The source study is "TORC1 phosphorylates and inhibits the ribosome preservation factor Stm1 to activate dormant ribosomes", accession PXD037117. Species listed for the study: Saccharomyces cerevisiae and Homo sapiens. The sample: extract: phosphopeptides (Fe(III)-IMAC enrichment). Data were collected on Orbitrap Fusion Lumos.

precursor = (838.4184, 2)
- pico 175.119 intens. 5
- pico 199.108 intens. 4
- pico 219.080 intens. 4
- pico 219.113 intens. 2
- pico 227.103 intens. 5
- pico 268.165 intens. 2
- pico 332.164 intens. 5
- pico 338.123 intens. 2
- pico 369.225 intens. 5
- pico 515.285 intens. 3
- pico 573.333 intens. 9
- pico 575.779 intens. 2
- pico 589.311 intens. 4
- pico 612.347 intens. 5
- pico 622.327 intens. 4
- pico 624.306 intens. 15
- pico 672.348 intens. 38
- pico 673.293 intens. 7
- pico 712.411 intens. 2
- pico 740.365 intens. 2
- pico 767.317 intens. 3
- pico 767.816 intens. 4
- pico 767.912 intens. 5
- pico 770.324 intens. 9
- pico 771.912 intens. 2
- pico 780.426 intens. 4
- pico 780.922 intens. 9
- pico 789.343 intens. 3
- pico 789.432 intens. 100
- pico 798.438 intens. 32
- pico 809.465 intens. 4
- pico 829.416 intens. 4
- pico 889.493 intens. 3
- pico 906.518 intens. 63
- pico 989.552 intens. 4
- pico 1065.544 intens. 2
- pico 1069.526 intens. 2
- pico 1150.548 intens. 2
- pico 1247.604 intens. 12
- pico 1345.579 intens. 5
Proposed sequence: AFVDRT[+79.9663]PPPAAVAQR
P(correct): 99%
Modifications: phosphorylation on T6
Formula: C71H115N22O23P
Mass error: -1.2 ppm
Matched intensity: 63%
Precursor neutral mass: 1674.822 Da
Fragment annotation: y1 175.119; y7 712.411; y8 809.465; y9 906.518; b2 219.113; b5 589.311; b6 770.324; y9-17 889.493; y10-98 989.552; y10-18 1069.526; y11-98^2 573.333; b6-98 672.348; precursor-98^2 789.432; precursor-18^2 829.416; int(RT[+79.9663]) 338.123